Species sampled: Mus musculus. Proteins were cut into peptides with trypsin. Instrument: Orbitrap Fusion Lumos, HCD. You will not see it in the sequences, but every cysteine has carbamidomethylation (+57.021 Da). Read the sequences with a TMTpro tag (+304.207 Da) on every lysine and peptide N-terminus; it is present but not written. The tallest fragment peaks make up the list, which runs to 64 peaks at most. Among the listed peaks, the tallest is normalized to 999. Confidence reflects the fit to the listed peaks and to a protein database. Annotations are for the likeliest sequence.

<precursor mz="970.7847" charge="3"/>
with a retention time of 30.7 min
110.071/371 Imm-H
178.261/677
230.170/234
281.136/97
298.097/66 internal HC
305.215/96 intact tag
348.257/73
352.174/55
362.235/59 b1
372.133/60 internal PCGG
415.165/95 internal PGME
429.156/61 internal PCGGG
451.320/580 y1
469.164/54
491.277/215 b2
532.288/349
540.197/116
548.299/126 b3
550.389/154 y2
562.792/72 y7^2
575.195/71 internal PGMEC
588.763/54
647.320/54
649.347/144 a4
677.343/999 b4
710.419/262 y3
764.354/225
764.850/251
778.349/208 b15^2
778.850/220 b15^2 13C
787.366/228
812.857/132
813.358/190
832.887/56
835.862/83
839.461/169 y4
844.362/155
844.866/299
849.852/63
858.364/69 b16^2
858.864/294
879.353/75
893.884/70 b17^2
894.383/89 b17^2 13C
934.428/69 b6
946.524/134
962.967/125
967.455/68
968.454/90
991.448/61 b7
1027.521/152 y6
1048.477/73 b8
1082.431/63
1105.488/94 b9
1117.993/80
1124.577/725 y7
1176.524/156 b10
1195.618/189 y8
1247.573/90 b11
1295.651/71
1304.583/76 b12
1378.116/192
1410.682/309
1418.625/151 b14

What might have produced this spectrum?
1. GEGEPCGGGAAGGGHCAPGMECVK 0.99